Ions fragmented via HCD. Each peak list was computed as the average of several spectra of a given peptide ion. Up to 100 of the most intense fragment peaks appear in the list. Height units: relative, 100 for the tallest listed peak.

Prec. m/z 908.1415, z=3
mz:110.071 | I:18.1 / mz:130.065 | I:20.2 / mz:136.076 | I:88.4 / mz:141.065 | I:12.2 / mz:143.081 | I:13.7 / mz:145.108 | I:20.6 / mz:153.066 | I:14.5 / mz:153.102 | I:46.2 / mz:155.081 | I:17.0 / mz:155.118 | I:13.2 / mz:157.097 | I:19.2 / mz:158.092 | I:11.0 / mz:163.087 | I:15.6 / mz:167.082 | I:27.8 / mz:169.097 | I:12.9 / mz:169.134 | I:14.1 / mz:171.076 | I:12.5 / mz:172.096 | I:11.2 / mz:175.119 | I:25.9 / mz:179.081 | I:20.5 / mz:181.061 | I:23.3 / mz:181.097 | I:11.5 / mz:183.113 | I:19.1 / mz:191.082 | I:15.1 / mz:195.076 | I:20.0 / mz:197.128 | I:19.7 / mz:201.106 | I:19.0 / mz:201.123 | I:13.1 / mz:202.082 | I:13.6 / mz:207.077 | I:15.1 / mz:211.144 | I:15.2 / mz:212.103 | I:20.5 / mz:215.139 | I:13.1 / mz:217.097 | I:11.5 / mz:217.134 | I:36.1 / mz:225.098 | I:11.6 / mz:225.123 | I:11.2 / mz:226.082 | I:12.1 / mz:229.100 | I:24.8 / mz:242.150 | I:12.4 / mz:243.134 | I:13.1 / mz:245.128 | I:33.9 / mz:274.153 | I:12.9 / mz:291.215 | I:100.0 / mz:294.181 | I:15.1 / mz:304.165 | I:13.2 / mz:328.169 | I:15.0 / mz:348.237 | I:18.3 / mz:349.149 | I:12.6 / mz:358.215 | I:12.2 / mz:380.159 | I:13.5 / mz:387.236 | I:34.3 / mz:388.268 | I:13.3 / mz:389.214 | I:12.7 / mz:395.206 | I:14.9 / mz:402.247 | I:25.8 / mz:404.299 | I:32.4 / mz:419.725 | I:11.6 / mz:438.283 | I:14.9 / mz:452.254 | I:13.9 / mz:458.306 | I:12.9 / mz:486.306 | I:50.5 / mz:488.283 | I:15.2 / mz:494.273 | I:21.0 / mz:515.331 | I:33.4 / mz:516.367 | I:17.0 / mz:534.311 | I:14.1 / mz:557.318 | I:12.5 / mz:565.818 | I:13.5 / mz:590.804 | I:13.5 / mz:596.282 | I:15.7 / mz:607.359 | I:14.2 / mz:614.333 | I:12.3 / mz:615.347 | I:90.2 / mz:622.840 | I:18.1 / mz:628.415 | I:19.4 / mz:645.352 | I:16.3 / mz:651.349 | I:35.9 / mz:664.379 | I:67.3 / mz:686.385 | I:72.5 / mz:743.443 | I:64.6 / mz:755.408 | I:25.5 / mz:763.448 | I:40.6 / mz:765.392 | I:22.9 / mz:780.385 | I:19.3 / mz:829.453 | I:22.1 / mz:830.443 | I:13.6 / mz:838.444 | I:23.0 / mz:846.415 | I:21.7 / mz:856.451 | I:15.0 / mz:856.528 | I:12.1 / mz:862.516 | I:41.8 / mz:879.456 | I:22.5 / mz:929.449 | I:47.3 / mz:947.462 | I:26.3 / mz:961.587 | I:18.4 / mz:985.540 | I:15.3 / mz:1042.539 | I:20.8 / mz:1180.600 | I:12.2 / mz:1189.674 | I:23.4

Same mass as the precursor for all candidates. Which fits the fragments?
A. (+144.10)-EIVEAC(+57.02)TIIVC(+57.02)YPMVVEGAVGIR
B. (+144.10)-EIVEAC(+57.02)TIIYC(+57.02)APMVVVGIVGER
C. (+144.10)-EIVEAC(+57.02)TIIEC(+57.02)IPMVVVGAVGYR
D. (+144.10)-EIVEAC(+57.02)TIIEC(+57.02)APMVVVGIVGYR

Select D ((+144.10)-EIVEAC(+57.02)TIIEC(+57.02)APMVVVGIVGYR).

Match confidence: 99%
Marked peaks: 175.12: y1 | 395.21: y3 | 494.27: y4 | 607.36: y5 | 664.38: y6 | 763.45: y7 | 862.52: y8 | 961.59: y9 | 1189.67: y11 | 274.15: b1 | 387.24: b2 | 486.31: b3 | 615.35: b4 | 686.39: b5 | 846.42: b6 | 947.46: b7 | 158.09: y1-NH3 | 929.45: b7-H2O | 1042.54: b8-H2O | 458.31: a3 | 328.17: internal PMV | 136.08: Imm-Y | 145.11: cleaved tag